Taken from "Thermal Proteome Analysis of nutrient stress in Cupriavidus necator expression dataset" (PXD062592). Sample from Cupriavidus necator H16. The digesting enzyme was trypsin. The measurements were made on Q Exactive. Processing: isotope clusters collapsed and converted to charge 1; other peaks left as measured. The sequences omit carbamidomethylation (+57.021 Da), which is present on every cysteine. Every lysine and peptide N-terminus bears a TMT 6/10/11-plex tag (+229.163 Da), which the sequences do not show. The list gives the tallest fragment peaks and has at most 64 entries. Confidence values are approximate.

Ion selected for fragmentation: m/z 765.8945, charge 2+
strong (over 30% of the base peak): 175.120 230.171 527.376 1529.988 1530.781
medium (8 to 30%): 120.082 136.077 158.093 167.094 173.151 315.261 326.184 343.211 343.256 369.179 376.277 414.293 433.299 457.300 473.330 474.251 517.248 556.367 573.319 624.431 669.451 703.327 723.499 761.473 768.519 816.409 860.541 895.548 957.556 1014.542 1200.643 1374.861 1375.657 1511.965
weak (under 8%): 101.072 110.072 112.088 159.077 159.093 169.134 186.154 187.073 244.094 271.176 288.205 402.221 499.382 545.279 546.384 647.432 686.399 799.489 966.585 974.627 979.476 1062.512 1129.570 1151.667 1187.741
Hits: {"GDDWLYTYLR": "99%"}
Mods: only the fixed ones | Formula: C69[13C]4H104N15[15N]O20 | Mass error: +1.8 ppm | Explained intensity: 29% | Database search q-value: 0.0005 | Protein: Cytochrome c1 (qcrC, Q0K6A7) | Location: 120-129 | Protein's organism: Cupriavidus necator
Fragment ions: y(1) = 175.120; y(2) = 288.205; y(7) = 1014.542; y(8) = 1129.570; b(2) = 402.221; b(3) = 517.248; b(4) = 703.327; b(5) = 816.409; b(6) = 979.476; y(1)-NH3 = 158.093; y(2)-NH3 = 271.176; b(7)-H2O = 1062.512; precursor = 1530.781; R-NH3 immonium = 112.088; Y immonium = 136.077; W immonium = 159.093; cleaved tag = 230.171